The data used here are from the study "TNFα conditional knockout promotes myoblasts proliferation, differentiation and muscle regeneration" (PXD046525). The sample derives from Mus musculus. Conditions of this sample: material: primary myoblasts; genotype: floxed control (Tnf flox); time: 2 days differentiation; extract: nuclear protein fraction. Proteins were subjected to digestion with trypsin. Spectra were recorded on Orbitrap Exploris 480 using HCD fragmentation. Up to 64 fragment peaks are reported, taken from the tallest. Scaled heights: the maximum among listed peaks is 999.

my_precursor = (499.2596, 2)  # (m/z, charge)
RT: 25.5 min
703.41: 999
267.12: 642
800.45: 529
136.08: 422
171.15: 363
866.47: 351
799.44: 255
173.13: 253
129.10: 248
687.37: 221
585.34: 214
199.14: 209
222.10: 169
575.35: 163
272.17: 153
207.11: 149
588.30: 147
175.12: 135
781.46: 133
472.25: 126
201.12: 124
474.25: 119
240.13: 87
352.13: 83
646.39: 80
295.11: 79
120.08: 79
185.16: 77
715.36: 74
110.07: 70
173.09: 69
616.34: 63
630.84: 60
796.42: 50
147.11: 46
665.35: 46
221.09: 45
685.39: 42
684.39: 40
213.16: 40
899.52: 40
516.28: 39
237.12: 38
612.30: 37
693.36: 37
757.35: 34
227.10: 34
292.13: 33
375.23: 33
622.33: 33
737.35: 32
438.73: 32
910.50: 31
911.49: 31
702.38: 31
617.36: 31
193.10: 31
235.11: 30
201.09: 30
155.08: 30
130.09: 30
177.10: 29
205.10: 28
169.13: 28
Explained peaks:
  136.08 Imm-Y
  175.12 y1
  267.12 a2
  292.13 int(YGA)
  295.11 b2
  352.13 b3
  375.23 y3
  575.35 y5
  646.39 y6
  685.39 y7-H2O
  703.41 y7
  866.47 y8
Ranking:
1) MYGATVTVR | confident
PTMs: none; Calculated monoisotopic mass: 996.5063 Da; Share of listed intensity explained: 38%; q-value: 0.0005; Species: Mus musculus; Measured neutral mass: 996.505 Da
Apparently also in the isolation window: VVIVNPETK [z=2] - y1 147.11, b2 199.14, y5 588.30, y6 687.37, y7 800.45, y8 899.52